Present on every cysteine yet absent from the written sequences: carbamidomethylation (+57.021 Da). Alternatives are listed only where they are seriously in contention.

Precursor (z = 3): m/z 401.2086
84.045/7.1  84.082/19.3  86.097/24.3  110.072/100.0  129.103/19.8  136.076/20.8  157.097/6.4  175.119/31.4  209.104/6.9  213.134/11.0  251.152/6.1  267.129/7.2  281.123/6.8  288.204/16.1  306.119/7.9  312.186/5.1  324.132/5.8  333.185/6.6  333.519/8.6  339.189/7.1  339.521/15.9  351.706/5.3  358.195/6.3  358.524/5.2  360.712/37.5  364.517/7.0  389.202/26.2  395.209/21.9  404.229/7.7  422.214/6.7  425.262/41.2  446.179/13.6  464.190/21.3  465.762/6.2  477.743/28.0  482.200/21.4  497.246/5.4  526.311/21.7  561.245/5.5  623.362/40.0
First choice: EGHASPPTHIR
Conf.: 99%
Other possibilities: -
Modified residues: none
Theoretical neutral mass: 1200.6000 Da
Intensity explained: 70%
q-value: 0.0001
Protein: WD repeat-containing protein 36 (NEZAVI_LOCUS8609, A0A9P0MND4)
Residues: 315-325
Ions assigned: 175.12 y1, 288.20 y2, 425.26 y3, 213.13 y3++, 526.31 y4, 623.36 y5, 312.19 y5++, 360.71 y6++, 404.23 y7++, 339.19 y9+++, 358.20 y10+++, 324.13 b3, 482.20 b5, 351.71 y6-H2O++, 306.12 b3-H2O, 464.19 b5-H2O, 561.25 b6-H2O, 281.12 b6-H2O++, 395.21 precursor-H2O+++, 209.10 int(HA), 251.15 int(HI), 84.05 imm(E-H2O), 86.10 imm(L/I), 110.07 imm(H)

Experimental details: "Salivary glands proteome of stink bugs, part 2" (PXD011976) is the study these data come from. Sample source (organism): Nezara viridula. Experimental condition: material: salivary glands; sex and stage: mature female; extract: soluble protein extract, trypsin digest. Digestion enzyme: trypsin. Mass spectrometer: Q Exactive Plus.